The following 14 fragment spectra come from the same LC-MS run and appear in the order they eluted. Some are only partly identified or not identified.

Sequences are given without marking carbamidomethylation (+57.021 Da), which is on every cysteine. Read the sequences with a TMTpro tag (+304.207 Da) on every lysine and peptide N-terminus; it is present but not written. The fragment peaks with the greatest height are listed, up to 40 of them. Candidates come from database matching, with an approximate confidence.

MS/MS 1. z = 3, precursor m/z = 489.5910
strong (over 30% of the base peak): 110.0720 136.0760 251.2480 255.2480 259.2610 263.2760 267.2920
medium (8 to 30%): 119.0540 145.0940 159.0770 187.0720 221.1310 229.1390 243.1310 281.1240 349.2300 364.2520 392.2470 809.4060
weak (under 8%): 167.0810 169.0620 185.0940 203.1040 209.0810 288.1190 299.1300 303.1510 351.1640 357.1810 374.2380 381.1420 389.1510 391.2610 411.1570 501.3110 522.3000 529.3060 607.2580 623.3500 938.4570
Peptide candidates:
- SHEGETAYIR (confidence 0.99)
Chemical formula: C57[13C]7H100N16[15N]2O21
Error: +1.8 ppm
Bonds covered: 5 of 9
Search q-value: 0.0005
Measured neutral mass: 1465.751 Da
Peak annotations:
- y4, 522.3000
- y5, 623.3500
- y7, 809.4060
- y8, 938.4570
- b1, 392.2470
- b2, 529.3060
- a1, 364.2520
- a2, 501.3110
- int GET, 288.1190
- immonium H, 110.0720
- immonium Y, 136.0760

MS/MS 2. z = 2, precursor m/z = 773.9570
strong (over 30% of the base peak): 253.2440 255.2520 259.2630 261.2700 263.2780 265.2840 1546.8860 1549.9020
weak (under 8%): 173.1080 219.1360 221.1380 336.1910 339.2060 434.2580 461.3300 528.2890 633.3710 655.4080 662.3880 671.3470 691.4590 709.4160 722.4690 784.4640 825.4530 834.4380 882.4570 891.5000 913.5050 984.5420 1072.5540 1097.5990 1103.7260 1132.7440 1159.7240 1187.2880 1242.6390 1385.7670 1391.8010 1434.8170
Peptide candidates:
- GTAQYGITK (confidence 0.90)
Chemical formula: C57[13C]14H117N13[15N]4O20
Error: -1.1 ppm
Bonds covered: 3 of 8
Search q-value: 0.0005
Measured neutral mass: 1545.899 Da
Peak annotations:
- y4, 722.4690
- b4, 662.3880
- b5, 825.4530
- b6, 882.4570
- y5-H2O^2, 434.2580

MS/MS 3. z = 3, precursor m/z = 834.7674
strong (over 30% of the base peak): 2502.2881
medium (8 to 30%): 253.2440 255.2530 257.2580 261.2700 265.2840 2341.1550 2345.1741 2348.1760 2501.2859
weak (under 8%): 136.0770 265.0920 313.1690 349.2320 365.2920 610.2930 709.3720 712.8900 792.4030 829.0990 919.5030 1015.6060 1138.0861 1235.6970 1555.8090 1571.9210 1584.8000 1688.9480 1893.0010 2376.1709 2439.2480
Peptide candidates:
- KYDGYTSCPLVTGYNR (confidence 0.90)
Chemical formula: C99[13C]14H174N24[15N]4O33S
Error: -2.6 ppm
Bonds covered: 5 of 15
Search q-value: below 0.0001
Measured neutral mass: 2501.280 Da
Peak annotations:
- y5, 610.2930
- y6, 709.3720
- y8, 919.5030
- b3, 1015.6060
- b5, 1235.6970
- b8^2, 792.4030
- b11, 1893.0010
- prec-NH3^3, 829.0990
- prec, 2502.2881
- immonium Y, 136.0770

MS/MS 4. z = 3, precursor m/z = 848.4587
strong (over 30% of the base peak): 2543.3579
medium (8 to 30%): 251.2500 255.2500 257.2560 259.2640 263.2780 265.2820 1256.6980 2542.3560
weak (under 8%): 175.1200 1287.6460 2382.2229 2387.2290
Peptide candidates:
- QKEFDPTVTDASLSGPSR (confidence 0.60)
Measured neutral mass: 2542.354 Da
Peak annotations:
- y1, 175.1200
- y13, 1287.6460
- b5, 1256.6980
- prec, 2543.3579

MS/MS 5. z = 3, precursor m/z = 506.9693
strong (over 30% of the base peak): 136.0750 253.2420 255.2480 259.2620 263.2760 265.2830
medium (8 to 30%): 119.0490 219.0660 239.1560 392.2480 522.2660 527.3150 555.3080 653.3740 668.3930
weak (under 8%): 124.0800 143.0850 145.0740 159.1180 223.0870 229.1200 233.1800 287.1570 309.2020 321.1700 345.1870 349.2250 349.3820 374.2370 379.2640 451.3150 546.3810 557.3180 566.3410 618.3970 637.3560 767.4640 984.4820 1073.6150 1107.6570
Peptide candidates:
- SYLVVSDK (confidence 0.99)
Chemical formula: C57[13C]14H117N11[15N]4O20
Error: -5.9 ppm
Bonds covered: 7 of 7
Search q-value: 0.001
Measured neutral mass: 1517.886 Da
Peak annotations:
- y1, 451.3150
- y2, 566.3410
- y3, 653.3740
- b1, 392.2480
- b2, 555.3080
- b3, 668.3930
- b4, 767.4640
- a2, 527.3150
- immonium Y, 136.0750

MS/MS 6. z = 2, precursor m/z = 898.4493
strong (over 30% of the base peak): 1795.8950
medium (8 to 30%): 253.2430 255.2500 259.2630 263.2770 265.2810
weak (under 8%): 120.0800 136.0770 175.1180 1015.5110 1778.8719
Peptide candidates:
- NSSQFFQSYVER (confidence 0.60)
Measured neutral mass: 1794.884 Da
Peak annotations:
- y1, 175.1180
- b6, 1015.5110
- prec, 1795.8950
- immonium F, 120.0800
- immonium Y, 136.0770

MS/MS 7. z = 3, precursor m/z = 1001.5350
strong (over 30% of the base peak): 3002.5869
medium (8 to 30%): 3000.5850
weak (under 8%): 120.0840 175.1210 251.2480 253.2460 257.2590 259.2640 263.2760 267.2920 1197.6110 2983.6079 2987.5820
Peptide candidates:
- TTSPDLFESQPLTSASSKPSSAR (confidence 0.60)
Measured neutral mass: 3001.583 Da
Peak annotations:
- y1, 175.1210
- prec, 3002.5869

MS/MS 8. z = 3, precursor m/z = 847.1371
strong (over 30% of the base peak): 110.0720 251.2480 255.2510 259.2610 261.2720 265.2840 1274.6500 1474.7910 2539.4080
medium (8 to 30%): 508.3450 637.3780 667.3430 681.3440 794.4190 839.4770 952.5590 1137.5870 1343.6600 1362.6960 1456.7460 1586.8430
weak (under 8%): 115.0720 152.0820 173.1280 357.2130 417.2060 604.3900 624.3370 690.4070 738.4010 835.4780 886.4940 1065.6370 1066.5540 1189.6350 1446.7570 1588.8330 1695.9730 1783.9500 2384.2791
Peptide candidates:
- TVVSGSCAAHSLLITTEGK (confidence 0.99)
Chemical formula: C97[13C]14H189N25[15N]4O35S
Error: -3.1 ppm
Bonds covered: 11 of 18
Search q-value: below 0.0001
Measured neutral mass: 2538.389 Da
Peak annotations:
- y2, 508.3450
- y3, 637.3780
- y5, 839.4770
- y6, 952.5590
- y7, 1065.6370
- b3, 604.3900
- b6, 835.4780
- b8, 1066.5540
- b9, 1137.5870
- b10, 1274.6500
- b11^2, 681.3440
- b12, 1474.7910
- b13^2, 794.4190
- b11-H2O, 1343.6600
- b12-H2O, 1456.7460
- b15-H2O, 1783.9500
- a12, 1446.7570
- prec, 2539.4080
- immonium H, 110.0720

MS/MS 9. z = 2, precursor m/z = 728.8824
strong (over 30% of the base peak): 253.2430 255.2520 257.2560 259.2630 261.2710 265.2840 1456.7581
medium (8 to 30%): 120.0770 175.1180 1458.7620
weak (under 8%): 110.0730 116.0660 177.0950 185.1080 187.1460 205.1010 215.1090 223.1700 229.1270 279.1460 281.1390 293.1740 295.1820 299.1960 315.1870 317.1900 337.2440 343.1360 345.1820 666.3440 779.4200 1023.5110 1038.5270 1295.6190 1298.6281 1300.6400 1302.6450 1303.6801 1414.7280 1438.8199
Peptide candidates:
- EMTICVFPR (confidence 0.90)
Chemical formula: C58[13C]7H106N14[15N]2O17S2
Error: -2.5 ppm
Bonds covered: 4 of 8
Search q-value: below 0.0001
Measured neutral mass: 1455.750 Da
Peak annotations:
- y1, 175.1180
- y8, 1023.5110
- b3, 666.3440
- b6, 1038.5270
- prec, 1456.7581

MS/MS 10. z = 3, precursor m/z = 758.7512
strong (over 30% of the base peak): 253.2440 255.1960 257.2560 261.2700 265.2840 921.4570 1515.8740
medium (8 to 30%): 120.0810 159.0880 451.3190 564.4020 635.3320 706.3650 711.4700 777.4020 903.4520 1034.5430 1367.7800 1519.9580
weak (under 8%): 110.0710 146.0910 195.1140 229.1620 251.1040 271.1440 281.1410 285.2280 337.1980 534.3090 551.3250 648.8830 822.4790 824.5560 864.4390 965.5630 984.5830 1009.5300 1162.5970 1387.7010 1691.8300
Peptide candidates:
- NSEAASGIQQCLFLK (confidence 0.99)
Chemical formula: C87[13C]14H166N22[15N]4O30S
Error: -0.8 ppm
Bonds covered: 12 of 14
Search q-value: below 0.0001
Measured neutral mass: 2273.232 Da
Peak annotations:
- y1, 451.3190
- y2, 564.4020
- y3, 711.4700
- y4, 824.5560
- y5, 984.5830
- b3, 635.3320
- b4, 706.3650
- b5, 777.4020
- b6, 864.4390
- b7, 921.4570
- b8, 1034.5430
- b9, 1162.5970
- b7-H2O, 903.4520
- immonium F, 120.0810

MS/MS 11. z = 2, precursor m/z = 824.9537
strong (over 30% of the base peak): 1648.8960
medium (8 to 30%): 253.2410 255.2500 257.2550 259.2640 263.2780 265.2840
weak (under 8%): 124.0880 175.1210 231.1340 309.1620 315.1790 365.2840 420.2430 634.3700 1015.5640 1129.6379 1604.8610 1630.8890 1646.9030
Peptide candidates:
- DTLSQLMNGPIR (confidence 0.90)
Chemical formula: C64[13C]7H122N18[15N]2O22S
Error: -0.6 ppm
Bonds covered: 3 of 11
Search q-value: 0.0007
Measured neutral mass: 1647.893 Da
Peak annotations:
- y1, 175.1210
- b1, 420.2430
- b3, 634.3700
- prec, 1648.8960

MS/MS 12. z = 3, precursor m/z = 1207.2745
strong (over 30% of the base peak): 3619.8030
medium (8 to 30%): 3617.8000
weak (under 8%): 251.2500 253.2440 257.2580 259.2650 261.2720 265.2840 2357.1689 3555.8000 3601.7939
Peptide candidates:
- SGDAAIVDMVPGKPM(ox)CVESFSDYPPLGR (confidence 0.50)
- SGDAAIVDM(ox)VPGKPMCVESFSDYPPLGR (confidence 0.10)
Too few site-determining ions to place the modification firmly.
Measured neutral mass: 3618.802 Da
Peak annotations (top candidate):
- y18, 2357.1689
- prec, 3619.8030

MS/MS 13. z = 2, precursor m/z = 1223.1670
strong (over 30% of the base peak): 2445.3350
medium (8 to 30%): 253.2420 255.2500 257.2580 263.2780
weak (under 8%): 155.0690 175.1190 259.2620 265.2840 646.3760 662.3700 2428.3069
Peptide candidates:
- NLNPEDIDQLITISGMVIR (confidence 0.60)
Measured neutral mass: 2444.319 Da
Peak annotations:
- y1, 175.1190
- y6, 662.3700
- b3, 646.3760
- prec, 2445.3350

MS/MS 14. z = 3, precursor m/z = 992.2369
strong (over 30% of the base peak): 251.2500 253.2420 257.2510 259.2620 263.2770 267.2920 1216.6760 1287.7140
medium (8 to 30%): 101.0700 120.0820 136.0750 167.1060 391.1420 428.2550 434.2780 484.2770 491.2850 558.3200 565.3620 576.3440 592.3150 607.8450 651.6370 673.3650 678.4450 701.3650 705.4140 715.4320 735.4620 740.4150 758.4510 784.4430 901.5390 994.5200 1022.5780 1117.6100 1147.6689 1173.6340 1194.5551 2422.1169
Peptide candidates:
- ASELPVSEVAGILQADLQNGLNK (confidence 0.90)
Chemical formula: C118[13C]14H222N30[15N]4O42
Error: +8.6 ppm
Bonds covered: 9 of 22
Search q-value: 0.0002
Measured neutral mass: 2973.689 Da
Peak annotations:
- y2, 565.3620
- y3, 678.4450
- y4, 735.4620
- b3, 592.3150
- b4, 705.4140
- b6, 901.5390
- b8, 1117.6100
- b9, 1216.6760
- b10, 1287.7140
- b5-H2O, 784.4430
- immonium Q, 101.0700

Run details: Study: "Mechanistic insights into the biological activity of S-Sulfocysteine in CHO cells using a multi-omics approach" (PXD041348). The sample originates from Cricetulus griseus. Recorded for this sample: run type: fraction series; strain: CHO-K1 GS; material: cells; extract: tryptic peptides, high pH reversed-phase fraction; fraction: fraction 3. Cleaved with trypsin. The instrument in this experiment was timsTOF Pro.